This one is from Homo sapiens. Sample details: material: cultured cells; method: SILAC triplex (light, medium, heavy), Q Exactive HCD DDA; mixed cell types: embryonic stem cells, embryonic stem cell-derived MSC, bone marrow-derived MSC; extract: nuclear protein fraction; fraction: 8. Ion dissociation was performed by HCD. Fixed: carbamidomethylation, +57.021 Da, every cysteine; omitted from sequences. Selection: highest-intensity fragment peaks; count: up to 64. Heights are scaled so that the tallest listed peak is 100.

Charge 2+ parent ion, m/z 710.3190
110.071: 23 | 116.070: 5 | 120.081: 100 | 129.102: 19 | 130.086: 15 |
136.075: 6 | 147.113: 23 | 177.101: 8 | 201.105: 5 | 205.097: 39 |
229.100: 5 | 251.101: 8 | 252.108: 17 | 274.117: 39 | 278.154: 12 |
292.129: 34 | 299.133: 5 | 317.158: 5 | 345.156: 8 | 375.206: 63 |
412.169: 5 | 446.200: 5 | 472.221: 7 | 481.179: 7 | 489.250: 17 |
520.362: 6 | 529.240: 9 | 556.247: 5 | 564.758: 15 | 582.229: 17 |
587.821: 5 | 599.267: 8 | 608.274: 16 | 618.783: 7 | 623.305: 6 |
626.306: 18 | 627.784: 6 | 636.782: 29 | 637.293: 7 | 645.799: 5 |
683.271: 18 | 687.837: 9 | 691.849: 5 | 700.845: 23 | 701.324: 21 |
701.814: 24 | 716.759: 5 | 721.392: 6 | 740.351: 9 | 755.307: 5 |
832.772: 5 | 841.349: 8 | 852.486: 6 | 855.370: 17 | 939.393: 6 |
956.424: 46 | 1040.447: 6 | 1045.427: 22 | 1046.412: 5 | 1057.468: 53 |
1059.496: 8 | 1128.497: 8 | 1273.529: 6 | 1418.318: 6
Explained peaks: {"y1 +K": 147.113, "y2 +M": 278.154, "y3 +P": 375.206, "y4 +N": 489.250, "y5 +H": 626.306, "y6 +N": 740.351, "y7 +D": 855.370, "y8 +T": 956.424, "y9 +T": 1057.468, "y9++": 529.240, "y10 +A": 1128.497, "y10++": 564.758, "y11++ +S": 608.274, "y12++ +G": 636.782, "b2 +FG": 205.097, "b3 +S": 292.129, "b10": 1045.427, "b12 +PM": 1273.529, "y1-H2O": 129.102, "y1-NH3": 130.086, "y4-NH3": 472.221, "y8-NH3": 939.393, "y9-NH3": 1040.447, "y10-NH3++": 556.247, "y11-H2O++": 599.267, "y12-H2O++": 627.784, "b3-H2O": 274.117, "b4-H2O": 345.156, "b5-H2O": 446.200, "a2": 177.101, "p-H2O++": 701.324, "p-NH3++": 701.814, "int(PM-CO)": 201.105, "int(PM)": 229.100, "int(NH)": 252.108, "int(DNHN)": 481.179, "Imm-H": 110.071, "Imm-F": 120.081}
Possible sequences:
* FGSATTDNHNPMK | 0.99
Modified residues: none
Molecular formula: C59H90N18O21S
Theoretical neutral mass: 1418.6249 Da
Error: -1.0 ppm
Intensity explained: 80%
Cleavages seen: 12 of 12
Measured neutral mass: 1418.623 Da